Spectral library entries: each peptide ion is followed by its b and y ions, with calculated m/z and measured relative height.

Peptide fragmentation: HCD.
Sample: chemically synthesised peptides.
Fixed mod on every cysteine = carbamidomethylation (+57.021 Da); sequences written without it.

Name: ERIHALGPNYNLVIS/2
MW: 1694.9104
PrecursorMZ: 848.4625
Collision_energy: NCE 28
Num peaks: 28
110.071 1 imm(H)
219.134 4 y(2)
286.151 1 b(2)
318.202 1 y(3)
389.222 1 b(7)^2+
399.235 1 b(3)
494.770 3 b(9)^2+
536.294 5 b(4)
576.301 9 b(10)^2+
607.331 6 b(5)
633.323 71 b(11)^2+
689.865 100 b(12)^2+
708.393 1 y(6)
720.415 13 b(6)
739.399 50 b(13)^2+
777.437 5 b(7)
795.941 12 b(14)^2+
874.489 1 b(8)
919.488 1 y(8)
976.510 1 y(9)
988.532 2 b(9)
1089.594 1 y(10)
1151.596 2 b(10)
1160.631 1 y(11)
1265.639 3 b(11)
1297.690 1 y(12)
1378.723 3 b(12)
1477.791 3 b(13)

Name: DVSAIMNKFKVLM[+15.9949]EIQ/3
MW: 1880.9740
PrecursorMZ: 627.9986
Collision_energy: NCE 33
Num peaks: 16
147.076 100 y(1)
215.103 41 b(2)
260.160 13 y(2)
302.135 12 b(3)
373.172 20 b(4)
486.256 11 b(5)
503.755 1 b(9)^2+
617.337 6 b(11)^2+
673.879 1 b(12)^2+
698.870 2 y(11)^2+
755.412 3 y(12)^2+
790.931 4 y(13)^2+
811.918 8 b(14)^2+
834.447 10 y(14)^2+
1023.554 2 y(8)
1233.666 3 b(11)

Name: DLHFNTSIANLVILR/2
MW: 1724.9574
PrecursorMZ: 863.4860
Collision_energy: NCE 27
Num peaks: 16
175.119 16 y(1)
288.203 7 y(2)
366.177 100 b(3)
401.287 9 y(3)
513.246 26 b(4)
627.289 15 b(5)
728.336 11 b(6)
749.430 92 y(13)^2+
798.520 23 y(7)
805.972 20 y(14)^2+
911.604 17 y(8)
928.452 8 b(8)
998.636 36 y(9)
1099.683 29 y(10)
1213.726 46 y(11)
1360.795 75 y(12)

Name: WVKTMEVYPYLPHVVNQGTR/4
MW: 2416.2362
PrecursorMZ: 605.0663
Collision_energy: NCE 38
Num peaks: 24
175.119 10 y(1)
286.155 6 b(2)
333.188 5 y(3)
374.212 20 y(10)^3+
455.746 47 y(8)^2+
460.918 9 y(12)^3+
461.247 9 y(4)
504.273 72 y(9)^2+
515.298 3 b(4)
548.295 3 y(14)^3+
560.815 14 y(10)^2+
575.290 24 y(5)
642.346 8 y(11)^2+
646.338 3 b(5)
674.358 48 y(6)
690.873 23 y(12)^2+
772.404 5 y(13)^2+
773.426 51 y(7)
775.381 23 b(6)
874.449 17 b(7)
910.485 19 y(8)
1007.538 100 y(9)
1120.622 8 y(10)
1283.686 4 y(11)

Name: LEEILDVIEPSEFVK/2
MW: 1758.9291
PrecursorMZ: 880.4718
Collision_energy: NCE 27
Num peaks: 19
147.113 8 y(1)
243.134 46 b(2)
246.181 5 y(2)
372.177 95 b(3)
393.250 9 y(3)
485.261 64 b(4)
598.345 17 b(5)
706.377 70 y(6)
713.372 23 b(6)
812.440 28 b(7)
835.420 56 y(7)
925.524 10 b(8)
948.504 94 y(8)
1047.572 37 y(9)
1054.567 4 b(9)
1162.599 100 y(10)
1275.683 63 y(11)
1388.767 16 y(12)
1517.810 11 y(13)

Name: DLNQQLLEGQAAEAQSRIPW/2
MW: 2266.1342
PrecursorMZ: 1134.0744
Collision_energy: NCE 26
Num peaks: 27
205.097 4 y(1)
229.118 3 b(2)
302.150 100 y(2)
343.161 3 b(3)
415.234 4 y(3)
471.220 8 b(4)
571.335 5 y(4)
599.278 14 b(5)
658.367 14 y(5)
712.362 21 b(6)
786.426 7 y(6)
825.446 10 b(7)
857.463 15 y(7)
926.961 6 b(17)^2+
954.489 12 b(8)
983.503 6 b(18)^2+
986.505 12 y(8)
1011.511 3 b(9)
1057.542 16 y(9)
1128.580 13 y(10)
1139.569 4 b(10)
1210.606 6 b(11)
1256.638 3 y(11)
1281.643 3 b(12)
1313.660 21 y(12)
1442.702 11 y(13)
1555.786 5 y(14)

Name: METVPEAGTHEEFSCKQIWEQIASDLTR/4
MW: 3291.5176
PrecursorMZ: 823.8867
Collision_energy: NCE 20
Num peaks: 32
175.119 2 y(1)
261.090 30 b(2)
276.167 1 y(2)
362.138 17 b(3)
388.219 1 y(7)^2+
389.251 2 y(3)
461.206 16 b(4)
504.278 1 y(4)
591.310 6 y(5)
662.347 12 y(6)
730.381 1 y(12)^2+
775.431 4 y(7)
840.039 3 b(21)^3+
845.736 2 y(21)^3+
869.415 3 y(22)^3+
874.443 1 y(14)^2+
901.412 2 b(23)^3+
903.489 3 y(8)
912.429 2 y(23)^3+
917.959 1 y(15)^2+
930.423 1 b(24)^3+
944.780 100 y(24)^3+
977.803 6 y(25)^3+
991.494 1 y(16)^2+
1006.460 3 b(26)^3+
1011.485 28 y(26)^3+
1032.532 3 y(9)
1054.500 4 y(27)^3+
1218.611 2 y(10)
1259.554 2 b(21)^2+
1331.695 1 y(11)
1416.667 2 y(24)^2+

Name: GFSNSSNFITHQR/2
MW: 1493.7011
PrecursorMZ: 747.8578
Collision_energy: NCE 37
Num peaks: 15
175.119 34 y(1)
205.097 32 b(2)
292.129 14 b(3)
303.178 29 y(2)
440.236 49 y(3)
541.284 100 y(4)
545.275 4 y(9)^2+
645.813 6 y(11)^2+
654.368 67 y(5)
801.437 56 y(6)
915.480 50 y(7)
1002.512 60 y(8)
1089.544 44 y(9)
1203.587 18 y(10)
1290.619 21 y(11)

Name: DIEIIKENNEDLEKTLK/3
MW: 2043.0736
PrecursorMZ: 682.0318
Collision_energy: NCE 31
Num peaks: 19
147.113 39 y(1)
229.118 100 b(2)
260.197 18 y(2)
358.161 56 b(3)
361.245 21 y(3)
471.245 12 b(4)
489.340 17 y(4)
535.280 14 b(9)^2+
618.382 15 y(5)
666.836 16 y(11)^2+
730.883 45 y(12)^2+
787.425 44 y(13)^2+
843.967 31 y(14)^2+
846.493 23 y(7)
892.949 8 b(15)^2+
908.489 74 y(15)^2+
949.491 13 b(16)^2+
975.536 10 y(8)
1332.664 19 y(11)

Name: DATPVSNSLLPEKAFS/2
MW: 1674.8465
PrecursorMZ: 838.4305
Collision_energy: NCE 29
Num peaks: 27
106.050 1 y(1)
187.071 17 b(2)
253.118 11 y(2)
288.119 17 b(3)
324.155 1 y(3)
385.172 1 b(4)
452.250 12 y(4)
484.240 5 b(5)
571.272 3 b(6)
581.293 5 y(5)
676.856 1 b(13)^2+
678.346 100 y(6)
685.315 1 b(7)
694.875 50 y(13)^2+
745.398 7 y(14)^2+
772.347 3 b(8)
785.909 1 b(15)^2+
791.430 18 y(7)
885.431 4 b(9)
904.514 4 y(8)
991.546 5 y(9)
998.515 7 b(10)
1105.589 6 y(10)
1192.621 16 y(11)
1291.689 3 y(12)
1388.742 12 y(13)
1423.743 2 b(14)

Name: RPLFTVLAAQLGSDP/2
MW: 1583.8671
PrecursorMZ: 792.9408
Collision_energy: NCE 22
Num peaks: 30
116.071 23 y(1)
231.098 19 y(2)
254.161 2 b(2)
318.130 4 y(3)
367.245 1 b(3)
375.151 13 y(4)
414.261 1 b(7)^2+
449.779 7 b(8)^2+
485.298 10 b(9)^2+
488.235 17 y(5)
514.314 3 b(4)
549.327 35 b(10)^2+
605.869 29 b(11)^2+
615.361 2 b(5)
616.294 7 y(6)
634.380 23 b(12)^2+
677.896 11 b(13)^2+
687.331 5 y(7)
714.430 11 b(6)
735.409 100 b(14)^2+
758.368 3 y(8)
827.514 16 b(7)
871.452 4 y(9)
898.551 18 b(8)
969.588 19 b(9)
1097.647 37 b(10)
1210.731 19 b(11)
1267.752 6 b(12)
1354.784 11 b(13)
1469.811 13 b(14)